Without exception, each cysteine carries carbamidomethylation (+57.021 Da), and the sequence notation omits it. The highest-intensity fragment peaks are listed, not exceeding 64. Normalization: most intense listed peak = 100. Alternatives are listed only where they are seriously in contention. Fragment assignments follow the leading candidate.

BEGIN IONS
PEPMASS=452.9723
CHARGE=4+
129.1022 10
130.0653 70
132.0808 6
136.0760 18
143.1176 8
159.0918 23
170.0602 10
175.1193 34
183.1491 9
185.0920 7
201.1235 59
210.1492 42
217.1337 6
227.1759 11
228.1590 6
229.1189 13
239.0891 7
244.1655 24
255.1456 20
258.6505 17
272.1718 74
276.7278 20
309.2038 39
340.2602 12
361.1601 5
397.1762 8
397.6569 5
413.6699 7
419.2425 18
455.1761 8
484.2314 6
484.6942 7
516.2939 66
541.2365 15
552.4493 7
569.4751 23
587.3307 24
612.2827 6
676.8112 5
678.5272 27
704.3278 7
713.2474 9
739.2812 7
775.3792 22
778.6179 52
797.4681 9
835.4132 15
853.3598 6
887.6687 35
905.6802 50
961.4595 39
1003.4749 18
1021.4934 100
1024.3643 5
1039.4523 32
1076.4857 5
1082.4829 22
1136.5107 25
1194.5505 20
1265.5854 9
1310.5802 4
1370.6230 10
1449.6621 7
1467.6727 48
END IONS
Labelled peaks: 175.1193 y1 +R, 272.1718 y2 +P, 419.2425 y3 +F, 516.2939 y4 +P, 258.6505 y4(2+), 587.3307 y5 +A, 797.4681 y7 +PI, 1370.6230 y11, 1467.6727 y12 +P, 229.1189 b2 +ID, 255.1456 y2-17, 1265.5854 y10-18, 676.8112 y11-18(2+), 1449.6621 y12-18, 201.1235 a2, 159.0918 imm(W)
Best candidate: IDIPSFDWPIAPFPR + a calcium ion in place of two protons (+37.947 Da) (site open), strong, 90%
Organism: Mus musculus; Measured neutral mass: 1807.860 Da

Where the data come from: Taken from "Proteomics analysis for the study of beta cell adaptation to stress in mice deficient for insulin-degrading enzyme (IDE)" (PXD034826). Biological source: Mus musculus. The sample was digested using trypsin. Acquired on timsTOF. Multiply charged fragments may be listed at their singly charged m/z, since the data were charge-deconvoluted.